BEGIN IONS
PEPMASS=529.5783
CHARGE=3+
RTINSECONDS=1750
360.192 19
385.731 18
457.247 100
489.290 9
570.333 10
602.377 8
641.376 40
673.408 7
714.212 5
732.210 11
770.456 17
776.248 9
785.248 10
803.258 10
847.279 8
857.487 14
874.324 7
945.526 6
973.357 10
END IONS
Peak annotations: no assignments
Shortlist: unidentified
Precursor neutral mass: 1585.713 Da

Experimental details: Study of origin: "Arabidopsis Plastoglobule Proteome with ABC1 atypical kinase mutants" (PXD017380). The specimen is from Arabidopsis thaliana. Sample conditions: strain: Col-0; time: 2.5 weeks growth; medium: soil, 16 hour photoperiod. enzyme=trypsin. Measured on Q Exactive.